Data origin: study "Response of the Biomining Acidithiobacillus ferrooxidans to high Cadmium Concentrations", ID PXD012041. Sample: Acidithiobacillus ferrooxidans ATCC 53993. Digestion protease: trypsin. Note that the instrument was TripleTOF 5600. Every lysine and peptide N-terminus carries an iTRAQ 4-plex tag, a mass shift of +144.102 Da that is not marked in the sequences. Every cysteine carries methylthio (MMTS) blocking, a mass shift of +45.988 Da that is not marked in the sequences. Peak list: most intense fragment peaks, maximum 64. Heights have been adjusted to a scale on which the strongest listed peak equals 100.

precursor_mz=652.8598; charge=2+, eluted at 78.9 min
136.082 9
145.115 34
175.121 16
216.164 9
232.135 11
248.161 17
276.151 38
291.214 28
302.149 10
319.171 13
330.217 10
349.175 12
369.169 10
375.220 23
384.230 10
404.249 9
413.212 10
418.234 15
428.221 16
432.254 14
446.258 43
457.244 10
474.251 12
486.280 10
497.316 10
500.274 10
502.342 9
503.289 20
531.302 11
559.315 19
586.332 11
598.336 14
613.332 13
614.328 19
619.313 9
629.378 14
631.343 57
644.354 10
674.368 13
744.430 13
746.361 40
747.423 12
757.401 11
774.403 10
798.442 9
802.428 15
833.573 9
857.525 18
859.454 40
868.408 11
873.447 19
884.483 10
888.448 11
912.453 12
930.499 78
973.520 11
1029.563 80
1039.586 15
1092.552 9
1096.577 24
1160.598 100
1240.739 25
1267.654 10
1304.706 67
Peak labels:
m/z 175.121: y1+
m/z 319.171: y3+
m/z 432.254: y4+
m/z 503.289: y5+
m/z 631.343: y6+
m/z 859.454: y8+
m/z 930.499: y9+
m/z 1029.563: y10+
m/z 276.151: b1+
m/z 375.220: b2+
m/z 446.258: b3+
m/z 674.368: b5+
m/z 802.428: b6+
m/z 873.447: b7+
m/z 302.149: y3-NH3+
m/z 613.332: y6-H2O+
m/z 614.328: y6-NH3+
m/z 457.244: y9-NH3++
m/z 644.354: precursor-NH3++
m/z 1304.706: precursor+
Sequence: MVAIDQAISGR
Confidence in the match: secure
Calculated mass: 1303.7040 Da
Mass error: +0.8 ppm
Backbone bonds with an ion: 8 of 10
Measured neutral mass: 1303.705 Da